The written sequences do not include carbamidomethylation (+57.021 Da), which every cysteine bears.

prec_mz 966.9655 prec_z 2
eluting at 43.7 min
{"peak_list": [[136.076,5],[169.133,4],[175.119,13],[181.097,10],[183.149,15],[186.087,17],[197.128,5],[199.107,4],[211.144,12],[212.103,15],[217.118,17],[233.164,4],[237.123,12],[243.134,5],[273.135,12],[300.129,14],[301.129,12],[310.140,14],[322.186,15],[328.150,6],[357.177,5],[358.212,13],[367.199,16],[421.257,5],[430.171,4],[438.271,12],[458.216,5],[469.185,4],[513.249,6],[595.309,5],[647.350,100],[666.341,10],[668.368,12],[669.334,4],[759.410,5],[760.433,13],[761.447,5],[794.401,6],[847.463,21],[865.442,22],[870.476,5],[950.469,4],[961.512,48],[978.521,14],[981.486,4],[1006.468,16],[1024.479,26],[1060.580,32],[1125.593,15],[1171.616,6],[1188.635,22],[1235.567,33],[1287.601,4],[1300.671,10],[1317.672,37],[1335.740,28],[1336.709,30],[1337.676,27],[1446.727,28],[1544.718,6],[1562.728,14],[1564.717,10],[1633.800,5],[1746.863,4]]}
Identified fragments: y5+ = 647.35; y8+ = 961.51; y11+ = 1317.67; y9+ = 1060.58; y12+ = 1446.73; y10+ = 1188.64; y7+ = 847.46; b2+ = 186.09; y2+ = 322.19; internal LP-CO = 183.15; b3+ = 300.13; y1+ = 175.12; y6+ = 760.43; internal LP = 211.14; internal NW-CO = 273.14; internal NW = 301.13; y11-NH3+ = 1300.67; y10-NH3+ = 1171.62; y3+ = 421.26; internal EQV = 357.18; internal NWE = 430.17; y14+ = 1746.86; b4-NH3+ = 469.19
Top hit: GQNWEEQVNSLPEVFR picked at isotope +1
Certainty: 0.90
Modifications: none; Elemental formula: C85H126N24O28; Explained intensity: 49%; Backbone bonds with an ion: 13 of 15; Protein match: Protein-L-histidine N-pros-methyltransferase (METTL9, Q9H1A3); Residues: 266-281; Protein's organism: Homo sapiens

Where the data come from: Biological source: Homo sapiens. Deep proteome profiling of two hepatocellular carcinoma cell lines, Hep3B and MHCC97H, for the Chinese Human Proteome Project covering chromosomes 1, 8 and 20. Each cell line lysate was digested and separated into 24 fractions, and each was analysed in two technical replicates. Sample conditions: run type: fraction series; strain: MHCC97H; material: cells; health: hepatocellular carcinoma; method: Q Exactive, data-dependent LC-MS/MS; fraction: fraction 7. The spectra were recorded with HCD fragmentation.